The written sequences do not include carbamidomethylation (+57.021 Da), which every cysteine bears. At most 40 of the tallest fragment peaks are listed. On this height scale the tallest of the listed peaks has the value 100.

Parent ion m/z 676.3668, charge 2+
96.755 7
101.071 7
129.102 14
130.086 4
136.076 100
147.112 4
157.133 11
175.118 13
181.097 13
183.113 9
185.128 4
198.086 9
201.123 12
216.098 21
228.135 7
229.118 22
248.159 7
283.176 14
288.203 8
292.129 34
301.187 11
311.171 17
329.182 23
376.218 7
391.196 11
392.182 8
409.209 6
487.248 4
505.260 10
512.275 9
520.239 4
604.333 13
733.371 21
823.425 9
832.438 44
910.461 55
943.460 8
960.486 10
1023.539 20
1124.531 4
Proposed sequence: GGTLISYEDKLR (prob. 99%)
PTMs: none
Chemical formula: C59H98N16O20
Calculated mass: 1350.7143 Da
Matched intensity: 51%
Backbone bonds with an ion: 6 of 11
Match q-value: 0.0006
From protein: UTP--glucose-1-phosphate uridylyltransferase (TRIADDRAFT_32175, B3SAK4)
Location: 278-289
Precursor neutral mass: 1350.719 Da
Explained peaks:
- 136.076: Imm-Y
- 175.118: y1
- 183.113: int IS-H2O
- 198.086: b3-H2O
- 201.123: int IS
- 216.098: b3
- 288.203: y2
- 301.187: a4
- 311.171: b4-H2O
- 329.182: b4
- 512.275: y8++
- 823.425: y6
- 910.461: y7
- 1023.539: y8
Likely interfering peptide: LDYQVEVEQTK, 2+, precursor 676.34. Ions: y1 147.112, b2 229.118, y2 248.159, y3 376.218, b3 392.182, y4 505.260, b4 520.239, y5 604.333, y6 733.371, y7 832.438

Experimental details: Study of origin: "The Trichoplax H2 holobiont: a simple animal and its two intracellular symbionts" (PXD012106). Origin (species): Trichoplax sp. H2. Experimental condition: material: whole animals. The protein sample was treated with trypsin for digestion. MS/MS on Q Exactive, fragmentation by HCD.